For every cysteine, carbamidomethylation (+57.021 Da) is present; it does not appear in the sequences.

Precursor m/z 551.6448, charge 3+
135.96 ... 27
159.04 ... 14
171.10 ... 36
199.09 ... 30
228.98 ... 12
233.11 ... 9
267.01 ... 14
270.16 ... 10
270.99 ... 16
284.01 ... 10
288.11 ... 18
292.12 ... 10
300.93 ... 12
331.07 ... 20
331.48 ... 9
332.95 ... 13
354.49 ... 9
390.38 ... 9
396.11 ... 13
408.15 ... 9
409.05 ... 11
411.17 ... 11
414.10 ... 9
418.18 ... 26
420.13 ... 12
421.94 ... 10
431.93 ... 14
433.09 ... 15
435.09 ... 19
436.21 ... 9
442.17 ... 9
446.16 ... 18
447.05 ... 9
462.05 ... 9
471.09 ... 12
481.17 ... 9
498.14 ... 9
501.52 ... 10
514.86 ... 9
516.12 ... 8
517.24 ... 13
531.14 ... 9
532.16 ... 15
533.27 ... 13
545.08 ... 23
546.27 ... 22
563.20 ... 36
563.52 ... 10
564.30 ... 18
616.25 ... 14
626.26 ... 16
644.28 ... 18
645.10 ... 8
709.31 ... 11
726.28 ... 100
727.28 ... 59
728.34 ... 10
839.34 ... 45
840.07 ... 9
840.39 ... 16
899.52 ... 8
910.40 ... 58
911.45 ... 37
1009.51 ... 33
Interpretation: VVSGMGIVAIYQFLR [0.99]
Modified residues: none; Molecular formula: C77H125N19O19S; Monoisotopic mass: 1651.9120 Da; Error: +0.4 ppm; Organism: Trichodesmium erythraeum; Neutral mass: 1651.913 Da
Ion assignments: 726.28: y5; 727.28: y5 isotope; 910.40: y7; 839.34: y6; 911.45: y7 isotope; 171.10: a2; 563.20: y4; 1009.51: y8; 199.09: b2; 135.96: imm(Y); 418.18: y3-NH3; 435.09: y3; 644.28: b7; 446.16: a5; 288.11: y2; 626.26: b7-H2O; 420.13: y6^2; 709.31: y5-NH3; 531.14: b6; 408.15: b9^2; 645.10: b7 isotope

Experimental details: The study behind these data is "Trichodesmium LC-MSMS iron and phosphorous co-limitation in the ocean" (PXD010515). Taxon: Trichodesmium erythraeum IMS101. Sample details: strain: IMS101. The protease used was trypsin. MS used: Orbitrap Fusion. MS2 resolution: low (0.5 m/z tolerance).